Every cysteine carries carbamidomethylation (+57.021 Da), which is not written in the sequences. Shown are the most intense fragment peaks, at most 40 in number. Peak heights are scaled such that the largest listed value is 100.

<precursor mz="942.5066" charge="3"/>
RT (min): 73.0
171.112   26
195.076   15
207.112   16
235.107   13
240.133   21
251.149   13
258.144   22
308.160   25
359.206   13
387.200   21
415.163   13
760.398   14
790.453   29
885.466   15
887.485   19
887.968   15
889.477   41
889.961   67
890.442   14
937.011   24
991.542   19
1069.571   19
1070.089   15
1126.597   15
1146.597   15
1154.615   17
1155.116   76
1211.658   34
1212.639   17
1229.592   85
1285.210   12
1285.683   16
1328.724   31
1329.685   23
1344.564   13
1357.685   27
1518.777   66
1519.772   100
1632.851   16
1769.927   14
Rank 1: AVSFIGNGVVIHLPGLFEEAEKNEKK
Posterior probability: 0.60
Not ruled out: none of these 0.40
What each peak is:
  1519.772 y13 13C
  1518.777 y13
  171.112 b2
  258.144 b3
  387.200 b4-H2O
  240.133 b3-H2O
  1154.615 b22^2

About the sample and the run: In terms of species, the sample is from Mus musculus. The sample: material: tibialis anterior muscle (pooled); extract: diGly (K-ε-GG) ubiquitin remnant peptide enrichment. Digestion: trypsin. Note that the data were acquired on Orbitrap Fusion Lumos with HCD fragmentation.